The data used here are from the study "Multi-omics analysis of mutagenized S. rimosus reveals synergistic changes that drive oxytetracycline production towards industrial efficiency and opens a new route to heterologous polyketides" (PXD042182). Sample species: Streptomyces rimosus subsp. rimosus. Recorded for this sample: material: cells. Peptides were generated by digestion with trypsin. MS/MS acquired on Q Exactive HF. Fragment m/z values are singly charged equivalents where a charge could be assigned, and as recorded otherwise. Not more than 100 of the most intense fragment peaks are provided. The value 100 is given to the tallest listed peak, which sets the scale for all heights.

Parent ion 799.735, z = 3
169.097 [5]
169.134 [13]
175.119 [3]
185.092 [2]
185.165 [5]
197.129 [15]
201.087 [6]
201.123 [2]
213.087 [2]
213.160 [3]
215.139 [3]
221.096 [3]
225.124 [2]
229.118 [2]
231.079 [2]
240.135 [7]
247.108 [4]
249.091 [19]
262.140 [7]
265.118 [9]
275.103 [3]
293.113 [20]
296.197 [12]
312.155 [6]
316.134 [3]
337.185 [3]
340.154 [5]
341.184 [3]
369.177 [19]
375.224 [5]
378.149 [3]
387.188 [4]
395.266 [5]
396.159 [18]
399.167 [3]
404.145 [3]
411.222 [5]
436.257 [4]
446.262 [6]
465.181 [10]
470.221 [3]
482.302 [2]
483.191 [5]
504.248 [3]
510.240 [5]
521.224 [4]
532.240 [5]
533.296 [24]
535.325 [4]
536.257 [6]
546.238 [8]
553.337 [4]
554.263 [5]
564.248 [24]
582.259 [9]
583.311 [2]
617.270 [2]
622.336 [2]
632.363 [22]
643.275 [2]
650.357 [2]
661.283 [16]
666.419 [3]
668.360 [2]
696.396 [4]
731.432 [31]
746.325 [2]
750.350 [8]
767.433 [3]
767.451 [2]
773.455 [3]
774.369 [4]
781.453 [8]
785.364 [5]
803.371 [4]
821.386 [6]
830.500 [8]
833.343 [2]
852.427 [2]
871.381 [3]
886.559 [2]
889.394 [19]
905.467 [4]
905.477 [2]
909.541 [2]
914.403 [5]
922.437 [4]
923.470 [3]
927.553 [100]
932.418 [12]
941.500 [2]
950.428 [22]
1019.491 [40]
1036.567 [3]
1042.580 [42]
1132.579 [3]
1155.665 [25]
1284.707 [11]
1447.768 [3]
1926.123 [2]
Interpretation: M(+15.99)TFSVPAAEYELDPVVVSALDK - 99%
PTMs: oxidation on M1; Theoretical neutral mass: 2396.1821 Da; Explained intensity: 74%; Bonds covered: 18 of 21; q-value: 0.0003; From protein: Citrate synthase (gltA2, A0ABY3Z882); Location: 205-226; Measured neutral mass: 2396.183 Da; Order taken from the database: M1-T2, P6-A7, D21-K22
Assignments: 262.140 [y(2)], 375.224 [y(3)], 446.262 [y(4)], 533.296 [y(5)], 632.363 [y(6)], 731.432 [y(7)], 830.500 [y(8)], 927.553 [y(9)], 1042.580 [y(10)], 1155.665 [y(11)], 1284.707 [y(12)], 1447.768 [y(13)], 249.091 [b(2)], 396.159 [b(3)], 483.191 [b(4)], 582.259 [b(5)], 750.350 [b(7)], 821.386 [b(8)], 950.428 [b(9)], 909.541 [y(9)-H2O], 185.092 [b(2)-CH4SO], 231.079 [b(2)-H2O], 378.149 [b(3)-H2O], 465.181 [b(4)-H2O], 564.248 [b(5)-H2O], 803.371 [b(8)-H2O], 932.418 [b(9)-H2O], 221.096 [a(2)], 554.263 [a(5)], 922.437 [a(9)], 169.097 [int. PA], 169.134 [int. VP-CO], 197.129 [int. VP], 201.087 [int. AE], 201.123 [int. LD-CO], 213.087 [int. DP], 229.118 [int. LD], 240.135 [int. PAA], 265.118 [int. EY-CO], 275.103 [int. EY-H2O], 293.113 [int. EY], 296.197 [int. PVV], 312.155 [int. DPV], 369.177 [int. PAAE], 387.188 [int. SALD], 395.266 [int. PVVV], 411.222 [int. DPVV], 482.302 [int. PVVVS], 521.224 [int. YELD], 532.240 [int. PAAEY], 553.337 [int. PVVVSA], 661.283 [int. PAAEYE]